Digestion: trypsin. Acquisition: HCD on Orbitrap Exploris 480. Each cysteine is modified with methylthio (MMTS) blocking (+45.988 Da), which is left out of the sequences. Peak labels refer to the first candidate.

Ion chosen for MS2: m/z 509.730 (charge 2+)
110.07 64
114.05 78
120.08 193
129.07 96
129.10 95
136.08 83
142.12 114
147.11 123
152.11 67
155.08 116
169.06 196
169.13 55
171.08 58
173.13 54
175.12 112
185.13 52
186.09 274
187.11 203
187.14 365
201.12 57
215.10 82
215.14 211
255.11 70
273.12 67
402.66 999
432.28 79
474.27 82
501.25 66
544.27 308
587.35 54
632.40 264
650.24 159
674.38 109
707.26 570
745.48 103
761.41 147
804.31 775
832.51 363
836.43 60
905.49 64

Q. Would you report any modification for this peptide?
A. None to report.

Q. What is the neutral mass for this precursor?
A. 1017.445 Da, from (m/z − 1.00728) × 2.

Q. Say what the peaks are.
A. 175.12 = y1 | 501.25 = y3 | 650.24 = y4 | 707.26 = y5 | 804.31 = y6 | 402.66 = y6++ | 215.14 = b2 | 187.14 = a2 | 155.08 = internal PG | 136.08 = immonium Y

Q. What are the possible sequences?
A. LTPGCYYR
Chance of being right: 0.99

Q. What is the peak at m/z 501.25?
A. The peak at m/z 501.25 is y3: the last 3 residues (YYR), charge 1+.

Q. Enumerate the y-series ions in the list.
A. y1, y3, y4, y5 and y6.

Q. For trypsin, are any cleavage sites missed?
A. Zero.

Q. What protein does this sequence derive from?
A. Fibronectin type III domain containing 3a (Fndc3a, A0A8I6AXU9), residues 648 to 655.